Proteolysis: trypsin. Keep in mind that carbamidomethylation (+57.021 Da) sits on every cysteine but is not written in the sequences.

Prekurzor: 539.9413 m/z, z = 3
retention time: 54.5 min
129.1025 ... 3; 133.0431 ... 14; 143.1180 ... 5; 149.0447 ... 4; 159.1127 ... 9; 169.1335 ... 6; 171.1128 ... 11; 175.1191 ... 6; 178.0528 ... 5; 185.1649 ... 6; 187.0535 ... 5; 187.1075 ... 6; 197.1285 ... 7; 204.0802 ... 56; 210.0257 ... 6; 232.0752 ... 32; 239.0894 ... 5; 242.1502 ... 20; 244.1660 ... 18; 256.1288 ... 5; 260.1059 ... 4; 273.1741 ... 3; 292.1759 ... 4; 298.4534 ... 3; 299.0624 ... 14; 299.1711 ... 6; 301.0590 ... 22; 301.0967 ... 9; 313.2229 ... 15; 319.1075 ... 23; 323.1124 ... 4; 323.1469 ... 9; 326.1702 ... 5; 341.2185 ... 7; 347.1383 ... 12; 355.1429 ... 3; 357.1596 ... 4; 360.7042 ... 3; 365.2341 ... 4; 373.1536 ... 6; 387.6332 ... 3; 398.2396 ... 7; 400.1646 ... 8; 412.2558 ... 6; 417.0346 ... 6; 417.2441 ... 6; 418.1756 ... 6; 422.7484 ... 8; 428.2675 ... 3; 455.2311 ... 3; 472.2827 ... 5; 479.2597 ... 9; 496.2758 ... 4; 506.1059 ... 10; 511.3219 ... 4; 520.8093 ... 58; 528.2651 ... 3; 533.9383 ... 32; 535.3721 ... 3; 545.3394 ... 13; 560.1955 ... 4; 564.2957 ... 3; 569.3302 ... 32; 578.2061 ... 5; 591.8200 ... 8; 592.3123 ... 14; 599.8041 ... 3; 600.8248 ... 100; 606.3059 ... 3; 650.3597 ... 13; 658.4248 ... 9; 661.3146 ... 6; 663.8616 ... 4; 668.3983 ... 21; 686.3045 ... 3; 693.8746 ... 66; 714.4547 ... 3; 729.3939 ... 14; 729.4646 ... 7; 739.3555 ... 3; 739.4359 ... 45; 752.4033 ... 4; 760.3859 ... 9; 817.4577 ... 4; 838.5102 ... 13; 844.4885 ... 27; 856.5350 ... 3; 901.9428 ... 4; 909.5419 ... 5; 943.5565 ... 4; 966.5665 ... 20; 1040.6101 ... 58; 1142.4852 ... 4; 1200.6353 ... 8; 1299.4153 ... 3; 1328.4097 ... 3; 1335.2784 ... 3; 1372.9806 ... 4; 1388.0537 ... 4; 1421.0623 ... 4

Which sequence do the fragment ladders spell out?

The precursor's neutral mass is 1616.802 Da, given m/z 539.9413 and charge 3+.

y series | from C-terminus | start H2O + H+ (19.018):
y1 175.1191: +156.1013 = R
y3 417.2441: +242.1250 = a mass that would fit E + L/I, or K + N
y4 545.3394: +128.0953 = K
y5 658.4248: +113.0854 = L/I
y6 729.4646: +71.0398 = A
y7 844.4885: +115.0239 = D
y8 943.5565: +99.0680 = V
y9 1040.6101: +97.0536 = P
y10 1200.6353: +160.0252 = C(+57.02)
The last y ion falls 417.17 short of MH+, which corresponds to a stretch that the mass alone does not identify

The b-ion series, read from the N-terminus, with a start of 1.007 (one proton):
b2 232.0752: +231.0679 = a mass that would fit A + C(+57.02)
b3 319.1075: +87.0323 = S
b4 418.1756: +99.0681 = V
b5 578.2061: +160.0305 = C(+57.02)

Result: [231.0679]SVCPVDALK[242.1250]R, incomplete where a mass is shown. L = Leu or Ile.

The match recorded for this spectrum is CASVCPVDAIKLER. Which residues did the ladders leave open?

- C(cam)A: calculated 231.068, observed 231.0679
- LE: calculated 242.127, observed 242.1250
Its calculated mass is 1616.801 Da, and the precursor gives 1616.802.

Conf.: very high
Fragment ions: 175.12 (y1) | 417.24 (y3) | 545.34 (y4) | 273.17 (y4++) | 658.42 (y5) | 729.46 (y6) | 365.23 (y6++) | 844.49 (y7) | 422.75 (y7++) | 943.56 (y8) | 472.28 (y8++) | 1040.61 (y9) | 520.81 (y9++) | 1200.64 (y10) | 600.82 (y10++) | 650.36 (y11++) | 693.87 (y12++) | 729.39 (y13++) | 232.08 (b2) | 319.11 (b3) | 418.18 (b4) | 578.21 (b5) | 591.82 (y10-H2O++) | 592.31 (y10-NH3++) | 301.10 (b3-H2O) | 400.16 (b4-H2O) | 560.20 (b5-H2O) | 133.04 (a1) | 204.08 (a2) | 533.94 (parent-H2O+++) | 159.11 (internal SV-CO) | 169.13 (internal PV-CO) | 187.11 (internal SV) | 197.13 (internal PV) | 260.11 (internal VC) | 313.22 (internal AIK) | 347.14 (internal SVC) | 357.16 (internal VCP) | 496.28 (internal PVDAI)
Probable second peptide in the scan: IGAVAVPLDPK, 2+, precursor 540.33. Ions: 171.11 (b2) | 242.15 (b3) | 244.17 (y2) | 341.22 (b4) | 412.26 (b5) | 511.32 (b6) | 569.33 (y5) | 668.40 (y6) | 739.44 (y7) | 909.54 (y9) | 966.57 (y10)